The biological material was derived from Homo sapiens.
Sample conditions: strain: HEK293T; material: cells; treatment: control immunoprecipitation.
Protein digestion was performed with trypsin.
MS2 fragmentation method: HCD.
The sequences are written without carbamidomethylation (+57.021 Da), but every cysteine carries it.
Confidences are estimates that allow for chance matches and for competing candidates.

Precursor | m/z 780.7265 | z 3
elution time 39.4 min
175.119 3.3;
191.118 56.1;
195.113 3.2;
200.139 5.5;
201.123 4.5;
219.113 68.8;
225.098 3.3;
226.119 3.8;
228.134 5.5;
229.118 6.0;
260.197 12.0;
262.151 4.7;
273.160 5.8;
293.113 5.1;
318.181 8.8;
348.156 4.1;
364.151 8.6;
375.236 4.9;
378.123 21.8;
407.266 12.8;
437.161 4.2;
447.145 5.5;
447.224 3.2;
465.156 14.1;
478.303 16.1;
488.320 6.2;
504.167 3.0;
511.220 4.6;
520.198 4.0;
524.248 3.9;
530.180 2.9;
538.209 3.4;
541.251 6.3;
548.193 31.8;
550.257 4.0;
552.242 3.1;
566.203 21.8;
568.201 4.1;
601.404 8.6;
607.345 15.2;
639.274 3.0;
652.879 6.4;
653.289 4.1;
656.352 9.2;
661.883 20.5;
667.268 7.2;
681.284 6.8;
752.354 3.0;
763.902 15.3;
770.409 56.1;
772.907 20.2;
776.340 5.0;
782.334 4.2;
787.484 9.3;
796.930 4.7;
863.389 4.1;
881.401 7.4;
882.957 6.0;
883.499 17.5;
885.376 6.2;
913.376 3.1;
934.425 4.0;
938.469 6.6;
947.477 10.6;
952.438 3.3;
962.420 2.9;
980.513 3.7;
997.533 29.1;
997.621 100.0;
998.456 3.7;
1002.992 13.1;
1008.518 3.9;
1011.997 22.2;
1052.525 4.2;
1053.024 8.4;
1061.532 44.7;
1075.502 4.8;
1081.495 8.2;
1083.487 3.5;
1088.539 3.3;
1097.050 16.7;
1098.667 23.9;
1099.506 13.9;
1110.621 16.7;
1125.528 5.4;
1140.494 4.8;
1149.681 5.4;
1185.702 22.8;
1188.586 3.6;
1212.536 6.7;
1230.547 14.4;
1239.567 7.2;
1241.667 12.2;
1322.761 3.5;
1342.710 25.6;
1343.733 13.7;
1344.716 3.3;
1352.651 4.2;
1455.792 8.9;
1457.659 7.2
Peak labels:
m/z 260.197: y2
m/z 407.266: y3
m/z 478.303: y4
m/z 607.345: y5
m/z 770.409: y6
m/z 883.499: y7
m/z 997.533: y8
m/z 1110.621: y9
m/z 1241.667: y10
m/z 1342.710: y11
m/z 1455.792: y12
m/z 796.930: y13^2
m/z 882.957: y15^2
m/z 947.477: y16^2
m/z 1011.997: y17^2
m/z 1061.532: y18^2
m/z 1097.050: y19^2
m/z 219.113: b2
m/z 318.181: b3
m/z 447.224: b4
m/z 885.376: b8
m/z 998.456: b9
m/z 1099.506: b10
m/z 550.257: b10^2
m/z 1230.547: b11
m/z 980.513: y8-17
m/z 938.469: y16-18^2
m/z 1002.992: y17-18^2
m/z 1052.525: y18-18^2
m/z 1053.024: y18-17^2
m/z 1081.495: b10-18
m/z 541.251: b10-18^2
m/z 1212.536: b11-18
m/z 191.118: a2
m/z 200.139: internal LN-28
m/z 201.123: internal VE-28
m/z 228.134: internal LN
m/z 229.118: internal VE
m/z 293.113: internal YE
m/z 348.156: internal EAF
m/z 364.151: internal YEA
m/z 511.220: internal YEAF
Call: FAVEEGDHLTMLNIYEAFIK
Assignment confidence: 99%
Calculated mass: 2339.1508 Da
Intensity explained: 54%
Bonds covered: 17 of 19
From protein: Probable ATP-dependent RNA helicase DHX35 (DHX35, Q9H5Z1)
Species: Homo sapiens
Residues whose order the peaks leave open: G6-D7, I19-K20